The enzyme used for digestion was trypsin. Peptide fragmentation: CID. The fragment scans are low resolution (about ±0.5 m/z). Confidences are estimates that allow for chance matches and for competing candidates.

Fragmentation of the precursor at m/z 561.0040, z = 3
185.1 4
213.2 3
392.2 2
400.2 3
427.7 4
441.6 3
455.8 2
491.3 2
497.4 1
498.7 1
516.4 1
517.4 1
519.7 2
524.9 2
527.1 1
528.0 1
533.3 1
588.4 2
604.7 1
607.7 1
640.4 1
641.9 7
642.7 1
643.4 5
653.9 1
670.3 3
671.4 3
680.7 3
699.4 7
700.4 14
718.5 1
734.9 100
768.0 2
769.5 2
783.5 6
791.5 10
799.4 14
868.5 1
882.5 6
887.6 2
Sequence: VLADN[Deamidated]RLVVGGLNLVK
Assignment confidence: 0.95
Modifications: deamidation on N5
Explained intensity: 80%
Backbone bonds with an ion: 9 of 15
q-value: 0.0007
Matched peaks: 643.4: y6+, 700.4: y7+, 799.4: y8+, 400.2: y8++, 641.9: y12++, 699.4: y13++, 734.9: y14++, 791.5: y15++, 213.2: b2+, 670.3: b6+, 783.5: b7+, 882.5: b8+, 185.1: a2+